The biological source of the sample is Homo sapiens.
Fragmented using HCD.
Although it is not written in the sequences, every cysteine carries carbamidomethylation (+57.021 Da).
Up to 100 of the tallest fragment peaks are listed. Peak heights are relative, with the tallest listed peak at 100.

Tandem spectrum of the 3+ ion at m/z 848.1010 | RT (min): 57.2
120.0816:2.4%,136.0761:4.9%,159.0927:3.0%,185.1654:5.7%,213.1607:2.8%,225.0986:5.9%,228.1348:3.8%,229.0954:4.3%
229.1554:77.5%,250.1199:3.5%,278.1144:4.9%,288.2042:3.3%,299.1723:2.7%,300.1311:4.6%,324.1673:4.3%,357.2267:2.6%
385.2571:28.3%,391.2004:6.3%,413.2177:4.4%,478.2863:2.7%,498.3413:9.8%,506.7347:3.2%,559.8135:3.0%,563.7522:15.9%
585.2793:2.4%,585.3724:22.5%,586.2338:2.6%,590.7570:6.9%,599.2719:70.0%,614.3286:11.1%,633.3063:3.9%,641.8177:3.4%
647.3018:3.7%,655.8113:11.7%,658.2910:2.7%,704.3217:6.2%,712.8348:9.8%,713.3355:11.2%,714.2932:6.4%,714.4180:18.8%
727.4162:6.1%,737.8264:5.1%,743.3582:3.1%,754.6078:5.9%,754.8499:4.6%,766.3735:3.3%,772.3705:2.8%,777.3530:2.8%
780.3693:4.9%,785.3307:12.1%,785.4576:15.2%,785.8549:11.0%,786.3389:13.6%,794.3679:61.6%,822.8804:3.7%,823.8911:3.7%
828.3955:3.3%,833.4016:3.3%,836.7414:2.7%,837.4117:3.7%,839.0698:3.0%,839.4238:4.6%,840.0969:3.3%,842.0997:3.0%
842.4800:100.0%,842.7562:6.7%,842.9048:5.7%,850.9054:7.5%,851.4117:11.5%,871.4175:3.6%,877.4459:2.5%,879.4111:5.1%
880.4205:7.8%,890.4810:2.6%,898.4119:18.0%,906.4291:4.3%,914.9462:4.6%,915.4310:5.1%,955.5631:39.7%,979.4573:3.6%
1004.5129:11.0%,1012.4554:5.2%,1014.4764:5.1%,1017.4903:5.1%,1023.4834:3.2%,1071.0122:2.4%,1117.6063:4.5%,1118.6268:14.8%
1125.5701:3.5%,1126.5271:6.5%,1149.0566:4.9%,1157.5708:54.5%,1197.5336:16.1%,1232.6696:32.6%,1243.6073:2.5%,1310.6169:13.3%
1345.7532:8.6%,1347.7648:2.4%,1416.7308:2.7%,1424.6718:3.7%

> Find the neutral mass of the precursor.
2541.281 Da; that is (m/z − 1.00728) times 3.

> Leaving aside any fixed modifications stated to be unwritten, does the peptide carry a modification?
Yes. Present: oxidation on M4.

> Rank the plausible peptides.
SHVM(ox)DQAINNAINYLGAESLRPL (confidence 0.99)

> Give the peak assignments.
229.1554: y2; 385.2571: y3; 498.3413: y4; 585.3724: y5; 714.4180: y6; 785.4576: y7; 842.4800: y8; 955.5631: y9; 478.2863: y9 2+; 1118.6268: y10; 559.8135: y10 2+; 1232.6696: y11; 1345.7532: y12; 225.0986: b2; 324.1673: b3; 586.2338: b5; 714.2932: b6; 785.3307: b7; 898.4119: b8; 1012.4554: b9; 506.7347: b9 2+; 563.7522: b10 2+; 1197.5336: b11; 599.2719: b11 2+; 1310.6169: b12; 655.8113: b12 2+; 1424.6718: b13; 712.8348: b13 2+; 794.3679: b14 2+; 850.9054: b15 2+; 879.4111: b16 2+; 914.9462: b17 2+; 979.4573: b18 2+; 1157.5708: b21 2+; 590.7570: b11-NH3 2+; 647.3018: b12-NH3 2+; 704.3217: b13-NH3 2+; 785.8549: b14-NH3 2+; 906.4291: b17-NH3 2+; 1014.4764: b19-NH3 2+; 1071.0122: b20-NH3 2+; 1149.0566: b21-NH3 2+; 842.0997: precursor-H2O 3+; 228.1348: IN internal; 229.0954: NN internal; 250.1199: NY-CO internal; 278.1144: NY internal; 299.1723: AIN internal; 300.1311: NNA internal; 357.2267: SLR internal; 391.2004: INY internal; 413.2177: AINN internal; 136.0761: Imm-Y; 713.3355: b13 2+ isotope; 851.4117: b15 2+ isotope

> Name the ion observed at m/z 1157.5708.
m/z 1157.5708 is b21 2+: the first 21 residues (SHVMDQAINNAINYLGAESLR), charge 2+.

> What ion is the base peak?
You are looking at y8 at m/z 842.4800, which corresponds to the last 8 residues (GAESLRPL), charge 1+.

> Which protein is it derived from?
DNA-binding protein Ikaros (IKZF1, Q13422), residues 308 to 330.